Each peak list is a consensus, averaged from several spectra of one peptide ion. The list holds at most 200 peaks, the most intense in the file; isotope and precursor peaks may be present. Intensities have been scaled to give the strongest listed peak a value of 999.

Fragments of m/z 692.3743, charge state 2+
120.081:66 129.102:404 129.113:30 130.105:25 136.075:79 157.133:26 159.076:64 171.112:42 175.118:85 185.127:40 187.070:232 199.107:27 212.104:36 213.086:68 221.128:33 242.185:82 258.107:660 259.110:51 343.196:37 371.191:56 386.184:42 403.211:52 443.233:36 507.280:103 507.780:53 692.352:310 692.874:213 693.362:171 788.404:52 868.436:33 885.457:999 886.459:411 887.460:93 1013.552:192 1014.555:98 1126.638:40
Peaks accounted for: 175.118 (y1), 403.211 (y3), 788.404 (y7), 885.457 (y8), 443.233 (y8++), 1013.552 (y9), 507.280 (y9++), 1126.638 (y10), 187.070 (b2), 258.107 (b3), 371.191 (b4), 386.184 (y3-NH3), 159.076 (a2), 343.196 (a4), 157.133 (internal-AI-CO), 185.127 (internal-AI), 242.185 (internal-IK), 129.113 (immonium R), 259.110 (b3 iso1), 507.780 (y9++ iso1), 886.459 (y8 iso1), 887.460 (y8 iso2), 1014.555 (y9 iso1)
Peptide matches:
1. DAAIKPGNTLPMR, high, 99%
PTMs: none
Calculated mass: 1382.7340 Da
Intensity explained: 70%
Bonds covered: 7 of 12
Order taken from the database: D1-A2, G7-L10, P11-M12

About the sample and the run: Source species: Escherichia coli. Fragment ions were generated by HCD.